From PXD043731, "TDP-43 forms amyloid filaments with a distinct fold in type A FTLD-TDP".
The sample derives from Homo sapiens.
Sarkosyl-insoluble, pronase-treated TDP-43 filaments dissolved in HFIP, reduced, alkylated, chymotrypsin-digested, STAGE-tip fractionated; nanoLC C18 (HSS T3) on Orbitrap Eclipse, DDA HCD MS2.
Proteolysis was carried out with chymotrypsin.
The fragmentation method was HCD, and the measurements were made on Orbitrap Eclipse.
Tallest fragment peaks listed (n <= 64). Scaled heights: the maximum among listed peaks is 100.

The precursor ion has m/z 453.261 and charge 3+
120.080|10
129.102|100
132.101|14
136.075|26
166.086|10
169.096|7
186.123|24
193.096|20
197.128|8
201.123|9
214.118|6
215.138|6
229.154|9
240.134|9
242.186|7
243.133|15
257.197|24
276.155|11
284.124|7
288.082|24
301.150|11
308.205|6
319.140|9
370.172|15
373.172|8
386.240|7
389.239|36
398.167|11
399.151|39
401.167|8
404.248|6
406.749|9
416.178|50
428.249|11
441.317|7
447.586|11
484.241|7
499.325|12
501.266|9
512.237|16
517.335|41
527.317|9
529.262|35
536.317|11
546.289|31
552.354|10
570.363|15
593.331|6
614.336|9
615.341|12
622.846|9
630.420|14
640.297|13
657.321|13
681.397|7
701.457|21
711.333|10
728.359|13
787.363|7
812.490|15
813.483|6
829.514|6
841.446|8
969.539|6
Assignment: KGDDLQAIKKEL (0.99)
Modifications: none | Explained intensity: 58% | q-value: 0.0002
Explained peaks: 132.101 y1 | 389.239 y3 | 517.335 y4 | 630.420 y5 | 701.457 y6 | 829.514 y7 | 615.341 y11(2+) | 186.123 b2 | 301.150 b3 | 416.178 b4 | 529.262 b5 | 657.321 b6 | 728.359 b7 | 841.446 b8 | 969.539 b9 | 243.133 y2-H2O | 499.325 y4-H2O | 812.490 y7-NH3 | 406.749 y7-NH3(2+) | 169.096 b2-NH3 | 284.124 b3-NH3 | 398.167 b4-H2O | 399.151 b4-NH3 | 512.237 b5-NH3 | 640.297 b6-NH3 | 711.333 b7-NH3 | 501.266 a5 | 447.586 p-NH3(3+) | 242.186 int(IK) | 257.197 int(KK) | 288.082 int(GDD) | 386.240 int(KKE) | 401.167 int(GDDL) | 441.317 int(AIKK)